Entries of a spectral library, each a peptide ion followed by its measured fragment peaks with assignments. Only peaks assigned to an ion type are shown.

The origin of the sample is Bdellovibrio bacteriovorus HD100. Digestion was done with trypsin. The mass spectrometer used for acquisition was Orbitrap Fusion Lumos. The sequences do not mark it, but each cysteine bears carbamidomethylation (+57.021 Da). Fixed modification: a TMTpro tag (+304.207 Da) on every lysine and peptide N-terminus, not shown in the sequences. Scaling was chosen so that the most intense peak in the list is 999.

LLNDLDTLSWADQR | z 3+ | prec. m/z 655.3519
• [159.0910 84] <imm(W)>
• [175.1181 56] <y1>
• [201.1228 54] <LS internal>
• [217.0809 43] <DT internal>
• [229.1176 37] <DL internal>
• [230.0762 80] <ND internal>
• [246.1226 36] <SW-CO internal>
• [274.1182 35] <SW internal>
• [286.1502 84] <y2-NH3>
• [303.1766 697] <y2>
• [305.2141 33] <whole tag>
• [343.1606 45] <LND internal>
• [344.1432 22] <DLD internal>
• [390.3036 62] <a1>
• [401.1763 30] <y3-NH3>
• [418.2032 85] <y3>
• [418.2977 442] <b1>
• [472.2145 25] <y4-NH3>
• [489.2397 184] <y4>
• [503.3890 20] <a2>
• [531.3817 375] <b2>
• [645.4244 207] <b3>
• [658.2948 13] <y5-NH3>
• [675.3184 291] <y5>
• [743.4222 52] <b4-NH3>
• [744.3394 28] <y6-H2O>
• [745.3240 21] <y6-NH3>
• [760.4508 999] <b4>
• [762.3502 721] <y6>
• [856.5070 18] <b5-NH3>
• [857.4258 14] <y7-H2O>
• [873.5326 127] <b5>
• [875.4338 187] <y7>
• [958.4726 25] <y8-H2O>
• [971.5396 17] <b6-NH3>
• [976.4790 127] <y8>
• [988.5615 185] <b6>
• [1071.5989 141] <b7-H2O>
• [1073.4918 65] <y9-H2O>
• [1089.6064 58] <b7>
• [1091.5073 178] <y9>
• [1271.7137 45] <b9-H2O>
Probability correct: 0.99

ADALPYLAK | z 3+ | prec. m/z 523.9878
• [233.1278 271] <PY-CO internal>
• [249.1589 17] <YL-CO internal>
• [261.1224 190] <PY internal>
• [277.1536 17] <YL internal>
• [305.2139 51] <whole tag>
• [348.2567 14] <a1>
• [374.2058 48] <LPY internal>
• [376.2494 45] <b1>
• [448.2824 17] <y5²⁺>
• [451.3189 359] <y1>
• [491.2774 353] <b2>
• [504.3466 13] <y2-H2O>
• [522.3561 666] <y2>
• [534.3177 54] <a3>
• [562.3144 732] <b3>
• [635.4402 277] <y3>
• [647.4033 165] <a4>
• [675.3981 999] <b4>
• [772.4482 20] <b5>
• [798.5035 111] <y4>
• [895.5538 42] <y5>
• [907.5195 40] <a6>
• [935.5126 119] <b6>
Probability correct: 0.99